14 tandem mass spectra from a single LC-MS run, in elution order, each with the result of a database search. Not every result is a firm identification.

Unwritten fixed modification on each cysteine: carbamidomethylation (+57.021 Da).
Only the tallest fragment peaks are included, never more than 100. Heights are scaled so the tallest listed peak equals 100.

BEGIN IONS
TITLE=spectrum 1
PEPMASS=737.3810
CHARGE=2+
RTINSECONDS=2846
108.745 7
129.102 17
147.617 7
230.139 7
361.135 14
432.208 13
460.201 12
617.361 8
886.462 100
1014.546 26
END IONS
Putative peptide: ASSDVKPGDELTVR - probable
Modifications: none; Intensity explained: 70%; Source protein: RQC P-site tRNA stabilizing factor (rqcP, P37557); Position in protein: 37-50
Fragment matches: y5 617.36, y8 886.46, b4 361.14, b5 460.20, a5 432.21

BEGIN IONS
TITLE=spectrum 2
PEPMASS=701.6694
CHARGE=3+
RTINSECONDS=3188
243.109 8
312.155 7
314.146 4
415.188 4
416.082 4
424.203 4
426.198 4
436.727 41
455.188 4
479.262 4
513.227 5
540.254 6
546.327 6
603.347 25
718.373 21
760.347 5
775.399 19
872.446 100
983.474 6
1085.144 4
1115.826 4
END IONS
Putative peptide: ESLNSGTASAANQPGDGGTGALK - probable
Modifications: none; Intensity explained: 88%; Source protein: Flagellar basal-body rod protein FlgG (flgG, P23446); Position in protein: 195-217
Fragment matches: y6 546.33, y7 603.35, y8 718.37, y9 775.40, y10 872.45, y10++ 436.73, b8 760.35, y11-NH3 983.47, b3-H2O 312.16, b4-H2O 426.20, b5-H2O 513.23, int. NQ 243.11, int. ANQ 314.15

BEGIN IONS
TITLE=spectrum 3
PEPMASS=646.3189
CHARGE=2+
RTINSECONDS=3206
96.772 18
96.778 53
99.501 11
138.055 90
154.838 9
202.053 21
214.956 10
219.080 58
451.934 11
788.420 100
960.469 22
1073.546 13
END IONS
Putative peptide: MSDGEKQEVLR - possible
Fragment matches: y9 1073.55, b2 219.08

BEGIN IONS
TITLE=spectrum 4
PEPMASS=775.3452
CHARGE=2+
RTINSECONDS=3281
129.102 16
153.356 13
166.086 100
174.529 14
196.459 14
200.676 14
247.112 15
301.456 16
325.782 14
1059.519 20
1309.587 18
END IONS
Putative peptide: VM(+15.99)DENSAQTYTFK - possible
Fragment matches: y9 1059.52, b2 247.11, y1-H2O 129.10

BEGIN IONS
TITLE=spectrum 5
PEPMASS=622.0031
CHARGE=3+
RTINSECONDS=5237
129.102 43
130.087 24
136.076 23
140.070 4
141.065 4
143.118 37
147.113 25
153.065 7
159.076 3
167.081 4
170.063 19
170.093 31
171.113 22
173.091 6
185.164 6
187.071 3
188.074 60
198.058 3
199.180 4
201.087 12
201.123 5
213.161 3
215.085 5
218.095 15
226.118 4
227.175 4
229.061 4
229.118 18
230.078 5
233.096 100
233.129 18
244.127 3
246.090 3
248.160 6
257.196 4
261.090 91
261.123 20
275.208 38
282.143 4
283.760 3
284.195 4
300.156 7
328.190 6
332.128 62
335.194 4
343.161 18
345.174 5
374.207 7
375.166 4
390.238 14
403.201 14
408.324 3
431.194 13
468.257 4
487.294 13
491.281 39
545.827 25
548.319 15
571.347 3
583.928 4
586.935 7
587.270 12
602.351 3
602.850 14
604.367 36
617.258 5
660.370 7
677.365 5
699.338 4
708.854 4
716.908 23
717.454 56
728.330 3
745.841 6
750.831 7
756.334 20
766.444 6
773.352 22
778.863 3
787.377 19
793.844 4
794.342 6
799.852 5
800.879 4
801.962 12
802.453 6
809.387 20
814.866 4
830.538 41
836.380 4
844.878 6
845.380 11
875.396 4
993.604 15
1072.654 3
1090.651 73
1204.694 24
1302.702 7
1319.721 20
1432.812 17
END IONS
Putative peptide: no confident match

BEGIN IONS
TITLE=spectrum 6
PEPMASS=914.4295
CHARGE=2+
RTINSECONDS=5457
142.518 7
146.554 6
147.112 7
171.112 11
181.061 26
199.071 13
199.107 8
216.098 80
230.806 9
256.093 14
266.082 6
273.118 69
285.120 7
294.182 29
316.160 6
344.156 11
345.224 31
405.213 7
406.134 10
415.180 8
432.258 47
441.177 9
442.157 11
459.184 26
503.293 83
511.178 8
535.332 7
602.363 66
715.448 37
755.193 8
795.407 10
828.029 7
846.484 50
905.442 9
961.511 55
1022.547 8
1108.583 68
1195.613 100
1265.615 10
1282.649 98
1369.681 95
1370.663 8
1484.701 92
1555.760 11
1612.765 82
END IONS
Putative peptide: SQGADSSSFDMIVASGLR - confident
Modifications: none; Intensity explained: 86%; Source protein: Uncharacterized peptidase YqhT (yqhT, P54518); Position in protein: 173-190
Fragment matches: y3 345.22, y4 432.26, y5 503.29, y6 602.36, y7 715.45, y8 846.48, y9 961.51, y10 1108.58, y11 1195.61, y12 1282.65, y13 1369.68, y14 1484.70, y15 1555.76, y16 1612.77, b2 216.10, b3 273.12, b4 344.16, b5 459.18, y12-NH3 1265.62, b2-NH3 199.07, b3-NH3 256.09, b5-H2O 441.18, b5-NH3 442.16, a4 316.16, int. VA 171.11

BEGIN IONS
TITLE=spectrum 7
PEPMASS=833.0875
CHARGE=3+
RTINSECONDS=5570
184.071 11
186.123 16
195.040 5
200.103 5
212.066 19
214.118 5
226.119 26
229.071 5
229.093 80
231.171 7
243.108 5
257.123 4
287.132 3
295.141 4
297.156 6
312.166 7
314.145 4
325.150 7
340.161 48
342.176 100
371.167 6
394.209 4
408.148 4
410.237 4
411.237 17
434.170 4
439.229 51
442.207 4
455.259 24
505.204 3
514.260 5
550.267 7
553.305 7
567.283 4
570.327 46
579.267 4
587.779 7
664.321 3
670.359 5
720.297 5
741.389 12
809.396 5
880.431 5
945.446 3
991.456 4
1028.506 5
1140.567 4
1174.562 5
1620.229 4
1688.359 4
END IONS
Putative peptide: unidentified

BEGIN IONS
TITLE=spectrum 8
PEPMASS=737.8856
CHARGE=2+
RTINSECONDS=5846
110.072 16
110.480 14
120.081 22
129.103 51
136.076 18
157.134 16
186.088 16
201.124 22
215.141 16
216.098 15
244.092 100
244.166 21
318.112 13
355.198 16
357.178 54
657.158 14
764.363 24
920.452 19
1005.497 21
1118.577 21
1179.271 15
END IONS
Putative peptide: NEILQLM(+15.99)MIEPK - possible / NEILQLMM(+15.99)IEPK - possible
Source protein: Vegetative protein 296 (sufC, P80866); Position in protein: 156-167
Fragment matches under the best match: y2 244.17, y6 764.36, y8 1005.50, y9 1118.58, b2 244.09, b3 357.18, y1-H2O 129.10, y3-H2O 355.20, a2 216.10

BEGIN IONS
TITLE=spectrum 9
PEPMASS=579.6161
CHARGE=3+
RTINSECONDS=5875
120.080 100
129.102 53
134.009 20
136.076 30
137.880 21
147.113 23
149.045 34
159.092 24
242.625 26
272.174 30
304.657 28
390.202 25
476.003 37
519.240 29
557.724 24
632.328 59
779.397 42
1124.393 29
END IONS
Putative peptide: LANMEWNVFLEDQK - probable
Modifications: none; Intensity explained: 56%; Source protein: Dipeptide-binding protein DppE (dppE, P26906); Position in protein: 421-434
Fragment matches: y1 147.11, y3 390.20, y4 519.24, y5 632.33, y6 779.40, y1-H2O 129.10, imm. F 120.08, imm. W 159.09

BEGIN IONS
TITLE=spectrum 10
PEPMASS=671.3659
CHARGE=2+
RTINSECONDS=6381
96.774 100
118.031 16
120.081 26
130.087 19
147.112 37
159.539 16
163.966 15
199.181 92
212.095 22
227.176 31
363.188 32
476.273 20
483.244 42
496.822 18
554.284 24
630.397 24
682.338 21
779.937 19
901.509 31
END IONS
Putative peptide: no peptide assigned

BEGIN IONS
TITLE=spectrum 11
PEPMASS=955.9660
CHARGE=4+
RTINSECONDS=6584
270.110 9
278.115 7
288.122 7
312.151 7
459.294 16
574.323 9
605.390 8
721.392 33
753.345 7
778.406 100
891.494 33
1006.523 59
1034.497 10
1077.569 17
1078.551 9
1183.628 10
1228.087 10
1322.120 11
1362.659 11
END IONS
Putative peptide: not identified

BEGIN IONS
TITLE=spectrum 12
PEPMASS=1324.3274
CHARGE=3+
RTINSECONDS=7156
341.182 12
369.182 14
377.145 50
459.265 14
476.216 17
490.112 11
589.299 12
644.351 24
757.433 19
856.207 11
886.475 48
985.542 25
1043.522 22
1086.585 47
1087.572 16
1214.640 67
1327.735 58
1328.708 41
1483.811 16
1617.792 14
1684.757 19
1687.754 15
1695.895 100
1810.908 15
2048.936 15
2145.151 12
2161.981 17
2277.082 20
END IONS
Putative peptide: unknown

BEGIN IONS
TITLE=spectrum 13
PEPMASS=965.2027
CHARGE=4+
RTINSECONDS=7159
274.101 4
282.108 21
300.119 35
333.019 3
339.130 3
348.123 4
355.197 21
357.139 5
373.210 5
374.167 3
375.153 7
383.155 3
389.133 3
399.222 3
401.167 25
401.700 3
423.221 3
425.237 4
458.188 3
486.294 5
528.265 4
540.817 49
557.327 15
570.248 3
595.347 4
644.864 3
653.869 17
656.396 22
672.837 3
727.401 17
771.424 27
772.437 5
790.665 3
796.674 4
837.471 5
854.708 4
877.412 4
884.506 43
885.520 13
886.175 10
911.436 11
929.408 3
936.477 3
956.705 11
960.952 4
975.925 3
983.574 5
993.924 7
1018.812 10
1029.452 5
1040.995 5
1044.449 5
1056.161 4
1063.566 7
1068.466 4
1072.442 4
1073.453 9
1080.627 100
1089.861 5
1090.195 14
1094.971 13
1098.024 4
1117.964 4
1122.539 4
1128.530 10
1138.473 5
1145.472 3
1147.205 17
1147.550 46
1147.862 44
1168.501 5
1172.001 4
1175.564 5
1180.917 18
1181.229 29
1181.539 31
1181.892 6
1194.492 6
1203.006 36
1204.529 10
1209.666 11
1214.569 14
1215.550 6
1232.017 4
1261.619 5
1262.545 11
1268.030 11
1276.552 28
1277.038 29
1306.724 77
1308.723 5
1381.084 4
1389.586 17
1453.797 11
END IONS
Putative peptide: unknown

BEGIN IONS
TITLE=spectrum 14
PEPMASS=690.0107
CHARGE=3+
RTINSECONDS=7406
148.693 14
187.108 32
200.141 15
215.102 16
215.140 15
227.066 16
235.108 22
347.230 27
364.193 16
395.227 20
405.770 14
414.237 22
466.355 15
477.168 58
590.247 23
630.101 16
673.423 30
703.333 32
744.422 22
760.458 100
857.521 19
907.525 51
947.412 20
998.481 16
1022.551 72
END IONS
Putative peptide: DVM(+15.99)DLLEDVDFSINVISK - confident
Modifications: oxidation on M3; Intensity explained: 74%; Source protein: Glucose-6-phosphate isomerase (pgi, P80860); Position in protein: 127-144
Fragment matches: y3 347.23, y6 673.42, y7 760.46, y8 907.53, y9 1022.55, b2 215.10, b4 477.17, b5 590.25, b6 703.33, b8 947.41, y4-NH3++ 215.14, a2 187.11, int. FS 235.11, int. SINV 414.24

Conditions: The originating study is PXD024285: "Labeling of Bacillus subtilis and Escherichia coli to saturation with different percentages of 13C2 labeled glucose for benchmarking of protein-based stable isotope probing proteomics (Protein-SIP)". The study covers Escherichia coli and Bacillus subtilis subsp. subtilis 6051-HGW. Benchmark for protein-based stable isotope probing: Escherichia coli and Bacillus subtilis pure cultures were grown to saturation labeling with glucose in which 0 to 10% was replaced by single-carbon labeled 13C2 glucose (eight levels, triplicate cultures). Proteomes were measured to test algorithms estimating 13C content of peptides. Sample details: strain: ATCC 6051; material: cells; medium: Bacillus minimal medium with glucose; treatment: glucose-2-13C labeling; dose: 0% 13C2 glucose (natural abundance). The proteins underwent trypsin digestion. Note that the data were acquired on Q Exactive Plus with HCD fragmentation.